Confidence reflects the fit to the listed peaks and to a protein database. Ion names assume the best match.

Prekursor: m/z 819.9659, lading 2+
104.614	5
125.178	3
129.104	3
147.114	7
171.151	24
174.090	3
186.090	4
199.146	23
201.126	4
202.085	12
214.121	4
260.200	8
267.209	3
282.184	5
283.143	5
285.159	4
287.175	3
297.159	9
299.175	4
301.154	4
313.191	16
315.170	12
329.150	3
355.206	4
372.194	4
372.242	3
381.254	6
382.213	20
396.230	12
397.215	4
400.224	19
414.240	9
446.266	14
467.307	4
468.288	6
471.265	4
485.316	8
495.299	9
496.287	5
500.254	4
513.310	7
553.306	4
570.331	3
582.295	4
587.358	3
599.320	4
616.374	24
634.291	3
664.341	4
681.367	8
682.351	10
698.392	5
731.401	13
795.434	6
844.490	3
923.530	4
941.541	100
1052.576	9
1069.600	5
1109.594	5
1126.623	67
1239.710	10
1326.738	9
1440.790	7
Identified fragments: 147.114 y1; 260.200 y2; 446.266 y4; 616.374 y6; 731.401 y7; 844.490 y8; 941.541 y9; 1069.600 y10; 1126.623 y11; 1239.710 y12; 1326.738 y13; 1440.790 y14; 199.146 b2; 313.191 b3; 400.224 b4; 513.310 b5; 570.331 b6; 698.392 b7; 129.104 y1-H2O; 923.530 y9-H2O; 1052.576 y10-NH3; 1109.594 y11-NH3; 382.213 b4-H2O; 495.299 b5-H2O; 496.287 b5-NH3; 553.306 b6-NH3; 681.367 b7-NH3; 171.151 a2; 485.316 a5; 174.090 int(NS-CO); 186.090 int(GQ); 201.126 int(SL); 202.085 int(NS); 214.121 int(VN); 283.143 int(GQP); 297.159 int(NSL-H2O); 299.175 int(LGQ); 301.154 int(VNS); 315.170 int(NSL); 372.194 int(NSLG); 396.230 int(LGQP); 414.240 int(VNSL)
Putative peptide: VVNSLGQPIDGLGEIK (99%)
Modified residues: none; Chemical formula: C72H123N19O24; Calculated monoisotopic mass: 1637.8988 Da; Intensity explained: 85%; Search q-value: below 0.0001; Measured neutral mass: 1637.917 Da; Order not fixed by the main ion series: G11-L12, G13-E14

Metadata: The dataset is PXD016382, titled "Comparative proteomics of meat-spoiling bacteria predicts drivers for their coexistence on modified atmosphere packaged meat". The sample: material: bacterial cells; medium: meat simulation medium; time: exponential growth phase. The proteins underwent trypsin digestion. Note that the data were acquired on Q Exactive HF-X with HCD fragmentation.